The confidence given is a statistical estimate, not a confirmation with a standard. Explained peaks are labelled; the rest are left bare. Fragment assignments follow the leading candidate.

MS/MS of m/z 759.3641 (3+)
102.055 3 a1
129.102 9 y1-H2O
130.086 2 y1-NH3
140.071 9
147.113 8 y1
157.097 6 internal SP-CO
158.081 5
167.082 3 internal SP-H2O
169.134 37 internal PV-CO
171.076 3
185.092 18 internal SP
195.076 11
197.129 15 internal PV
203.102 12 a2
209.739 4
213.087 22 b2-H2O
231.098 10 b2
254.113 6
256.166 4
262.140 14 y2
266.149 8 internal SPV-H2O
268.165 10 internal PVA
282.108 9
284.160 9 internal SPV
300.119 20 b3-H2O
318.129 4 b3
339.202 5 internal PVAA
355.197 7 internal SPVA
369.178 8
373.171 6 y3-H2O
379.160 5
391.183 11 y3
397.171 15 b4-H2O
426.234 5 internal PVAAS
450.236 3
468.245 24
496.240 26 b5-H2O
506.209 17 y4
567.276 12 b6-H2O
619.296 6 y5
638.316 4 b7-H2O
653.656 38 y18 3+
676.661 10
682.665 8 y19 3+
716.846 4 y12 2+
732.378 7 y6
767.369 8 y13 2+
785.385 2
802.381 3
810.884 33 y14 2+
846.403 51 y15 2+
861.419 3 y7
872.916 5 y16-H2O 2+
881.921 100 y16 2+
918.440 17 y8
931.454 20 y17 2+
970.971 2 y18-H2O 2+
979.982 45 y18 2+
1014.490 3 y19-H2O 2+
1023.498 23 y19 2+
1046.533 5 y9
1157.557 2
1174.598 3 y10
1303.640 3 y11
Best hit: ETSPVAASTEEQKGELIDEDK
Match probability: 99%
Other candidates: none in contention
Elemental formula: C94H154N24O41; Explained intensity: 87%; Bond coverage: 19 of 20; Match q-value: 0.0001; Observed mass: 2275.070 Da; Order not shown by the fragments: E1-T2

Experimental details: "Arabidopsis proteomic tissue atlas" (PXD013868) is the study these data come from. Organism: Arabidopsis thaliana. Sample details: strain: Columbia-0; genotype: wild type. Digestion was done with trypsin. The spectra come from Q Exactive HF, and fragmentation was by HCD.